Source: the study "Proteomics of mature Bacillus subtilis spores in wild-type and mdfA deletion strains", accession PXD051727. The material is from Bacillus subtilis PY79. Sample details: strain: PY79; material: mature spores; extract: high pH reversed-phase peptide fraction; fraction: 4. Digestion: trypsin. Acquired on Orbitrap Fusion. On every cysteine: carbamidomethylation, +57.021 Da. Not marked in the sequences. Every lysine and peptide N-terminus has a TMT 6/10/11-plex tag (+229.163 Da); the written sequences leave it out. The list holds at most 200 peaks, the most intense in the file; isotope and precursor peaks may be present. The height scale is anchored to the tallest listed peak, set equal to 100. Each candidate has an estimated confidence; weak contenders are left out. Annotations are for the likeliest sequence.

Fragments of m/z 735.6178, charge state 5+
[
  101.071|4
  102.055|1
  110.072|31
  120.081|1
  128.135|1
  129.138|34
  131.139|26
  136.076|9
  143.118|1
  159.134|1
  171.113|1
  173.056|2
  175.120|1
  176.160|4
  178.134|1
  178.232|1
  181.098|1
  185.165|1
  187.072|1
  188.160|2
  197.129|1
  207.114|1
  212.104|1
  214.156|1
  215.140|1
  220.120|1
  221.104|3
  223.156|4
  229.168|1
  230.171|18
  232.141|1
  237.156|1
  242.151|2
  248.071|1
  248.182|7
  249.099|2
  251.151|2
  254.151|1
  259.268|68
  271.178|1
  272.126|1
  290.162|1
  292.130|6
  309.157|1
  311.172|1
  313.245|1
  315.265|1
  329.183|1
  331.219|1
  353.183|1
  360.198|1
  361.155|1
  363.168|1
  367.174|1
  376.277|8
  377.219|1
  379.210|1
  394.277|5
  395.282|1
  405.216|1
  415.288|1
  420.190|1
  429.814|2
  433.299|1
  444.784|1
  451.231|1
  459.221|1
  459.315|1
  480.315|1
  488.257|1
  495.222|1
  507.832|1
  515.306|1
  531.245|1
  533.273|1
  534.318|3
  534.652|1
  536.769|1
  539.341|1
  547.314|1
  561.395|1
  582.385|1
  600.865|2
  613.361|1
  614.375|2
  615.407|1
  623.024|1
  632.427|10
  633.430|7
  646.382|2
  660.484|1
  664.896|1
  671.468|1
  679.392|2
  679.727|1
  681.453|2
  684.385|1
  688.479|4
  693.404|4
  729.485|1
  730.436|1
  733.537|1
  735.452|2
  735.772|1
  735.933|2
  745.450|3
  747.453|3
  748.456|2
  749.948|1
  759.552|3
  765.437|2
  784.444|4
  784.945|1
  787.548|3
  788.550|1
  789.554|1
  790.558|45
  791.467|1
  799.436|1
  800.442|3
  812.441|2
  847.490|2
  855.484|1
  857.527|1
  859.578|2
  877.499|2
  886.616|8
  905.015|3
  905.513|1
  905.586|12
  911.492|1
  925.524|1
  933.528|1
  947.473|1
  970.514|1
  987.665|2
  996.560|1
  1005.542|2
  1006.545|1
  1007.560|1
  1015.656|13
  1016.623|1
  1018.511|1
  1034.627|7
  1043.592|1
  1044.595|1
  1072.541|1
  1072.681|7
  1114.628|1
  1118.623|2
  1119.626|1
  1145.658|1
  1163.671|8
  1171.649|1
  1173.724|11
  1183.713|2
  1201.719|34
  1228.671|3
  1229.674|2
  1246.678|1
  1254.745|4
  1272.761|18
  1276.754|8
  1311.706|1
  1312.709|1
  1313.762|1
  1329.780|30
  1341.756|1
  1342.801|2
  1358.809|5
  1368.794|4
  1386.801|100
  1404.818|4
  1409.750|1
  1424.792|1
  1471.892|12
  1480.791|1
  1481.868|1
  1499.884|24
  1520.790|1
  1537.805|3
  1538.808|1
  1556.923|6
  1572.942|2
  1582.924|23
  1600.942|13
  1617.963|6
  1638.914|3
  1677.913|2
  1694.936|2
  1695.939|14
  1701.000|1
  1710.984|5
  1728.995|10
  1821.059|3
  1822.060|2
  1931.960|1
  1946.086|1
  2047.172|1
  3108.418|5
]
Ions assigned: 376.28 (y1) | 733.54 (y2) | 790.56 (y3) | 905.59 (y4) | 1034.63 (y5) | 1163.67 (y6) | 1276.75 (y7) | 1404.82 (y8) | 784.44 (y9++) | 1638.91 (y10) | 1695.94 (y11) | 905.02 (y12++) | 1946.09 (y13) | 331.22 (b1) | 688.48 (b2) | 787.55 (b3) | 394.28 (b3++) | 886.62 (b4) | 1015.66 (b5) | 1072.68 (b6) | 1201.72 (b7) | 1272.76 (b8) | 1329.78 (b9) | 1386.80 (b10) | 1499.88 (b11) | 1600.94 (b12) | 1729.00 (b13) | 933.53 (b14++) | 679.39 (b16+++) | 444.78 (y4-NH3++) | 1016.62 (y5-H2O) | 1145.66 (y6-H2O) | 1677.91 (y11-H2O) | 1228.67 (y19-NH3++) | 1183.71 (b7-H2O) | 1254.75 (b8-H2O) | 1368.79 (b10-H2O) | 1481.87 (b11-H2O) | 1582.92 (b12-H2O) | 1710.98 (b13-H2O) | 660.48 (a2) | 759.55 (a3) | 987.67 (a5) | 1173.72 (a7) | 1358.81 (a10) | 1471.89 (a11) | 1572.94 (a12) | 1701.00 (a13) | 143.12 (int(GI-CO)) | 171.11 (int(GI)) | 173.06 (int(N[Deamidated]G)) | 187.07 (int(EG)) | 197.13 (int(IT-H2O)) | 214.16 (int(QI-CO)) | 215.14 (int(IT)) | 223.16 (int(HI-CO)) | 242.15 (int(QI)) | 251.15 (int(HI)) | 292.13 (int(YQ)) | 329.18 (int(GGIT)) | 363.17 (int(AYQ)) | 367.17 (int(TQH)) | 379.21 (int(QHI)) | 405.22 (int(YQI)) | 415.29 (int(GK)) | 420.19 (int(GAYQ)) | 101.07 (imm. Q) | 102.06 (imm. E) | 110.07 (imm. H) | 136.08 (imm. Y) | 230.17 (cleaved tag) | 128.14 (reporter ion) | 129.14 (reporter ion) | 131.14 (reporter ion) | 679.73 (b16+++ M+1) | 784.95 (y9++ M+1) | 788.55 (b3 M+1) | 905.51 (y12++ M+1)
Top hit: TKVVEGEAGGITQHIGAYQIEEN[Deamidated]GKK
Match probability: 99%
Modified residues: deamidation on N23 | Chemical formula: C151[13C]16H273N37[15N]4O50 | Theoretical neutral mass: 3673.0498 Da | Error: +0.8 ppm | Explained intensity: 71% | Bond coverage: 25 of 25 | Protein match: Translation initiation factor IF-2 (infB, P17889) | Protein positions: 242-267 | Organism: Bacillus subtilis | Precursor neutral mass: 3673.053 Da | Stretches of unproven order: none